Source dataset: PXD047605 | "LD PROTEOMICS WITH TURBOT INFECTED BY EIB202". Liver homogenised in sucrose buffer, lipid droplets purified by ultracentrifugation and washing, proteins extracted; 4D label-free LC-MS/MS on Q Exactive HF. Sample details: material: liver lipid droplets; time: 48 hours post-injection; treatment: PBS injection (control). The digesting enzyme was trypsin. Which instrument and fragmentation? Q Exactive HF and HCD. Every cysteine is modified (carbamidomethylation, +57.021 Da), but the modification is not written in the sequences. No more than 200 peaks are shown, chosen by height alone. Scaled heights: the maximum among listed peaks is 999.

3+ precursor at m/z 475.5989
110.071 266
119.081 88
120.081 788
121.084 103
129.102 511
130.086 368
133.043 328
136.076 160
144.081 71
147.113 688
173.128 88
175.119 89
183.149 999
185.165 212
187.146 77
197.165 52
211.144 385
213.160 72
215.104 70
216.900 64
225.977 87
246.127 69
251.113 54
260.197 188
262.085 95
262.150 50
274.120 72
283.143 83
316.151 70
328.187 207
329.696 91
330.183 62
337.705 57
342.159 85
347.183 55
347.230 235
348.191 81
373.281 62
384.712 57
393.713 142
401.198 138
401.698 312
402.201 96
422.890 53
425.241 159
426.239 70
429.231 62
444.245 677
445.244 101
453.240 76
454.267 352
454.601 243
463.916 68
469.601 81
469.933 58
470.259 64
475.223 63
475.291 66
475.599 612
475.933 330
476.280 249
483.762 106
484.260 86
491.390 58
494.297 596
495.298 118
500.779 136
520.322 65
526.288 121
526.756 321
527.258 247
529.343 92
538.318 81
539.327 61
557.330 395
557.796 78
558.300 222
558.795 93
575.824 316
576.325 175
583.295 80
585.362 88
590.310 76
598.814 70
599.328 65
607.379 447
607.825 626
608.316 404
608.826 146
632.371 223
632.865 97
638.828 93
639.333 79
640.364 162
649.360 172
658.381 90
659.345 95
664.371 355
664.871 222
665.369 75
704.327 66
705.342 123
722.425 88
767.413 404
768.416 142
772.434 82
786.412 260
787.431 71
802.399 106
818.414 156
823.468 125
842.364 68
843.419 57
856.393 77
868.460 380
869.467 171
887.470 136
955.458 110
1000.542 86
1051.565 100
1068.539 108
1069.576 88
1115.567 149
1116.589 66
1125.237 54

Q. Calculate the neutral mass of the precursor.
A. The calculation (m/z − 1.00728) × 3 returns 1423.775 Da.

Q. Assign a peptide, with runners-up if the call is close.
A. KSEVITCIFSLK
Conf.: near certain
Lower-ranked matches: nothing close

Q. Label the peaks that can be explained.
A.
120.081  immonium F
121.084  immonium F isotope
129.102  y1-H2O
130.086  y1-NH3
133.043  immonium C(cam)
147.113  y1
260.197  y2
316.151  int. SEV
329.696  b6 2+
330.183  int. IFS-H2O
347.230  y3
348.191  int. IFS
401.198  b7-NH3 2+
426.239  b4-H2O
444.245  b4
445.244  b4 isotope
469.601  parent-H2O 3+
469.933  parent-H2O 3+ isotope
475.599  parent 3+
475.933  parent 3+ isotope
494.297  y4
495.298  y4 isotope
557.330  b5
583.295  b10 2+
607.379  y5
640.364  b6-H2O
658.381  b6
767.413  y6
768.416  y6 isotope
818.414  b7
868.460  y7
869.467  y7 isotope

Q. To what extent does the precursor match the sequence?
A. theoretical_mz=475.5988; error=+0.3 ppm.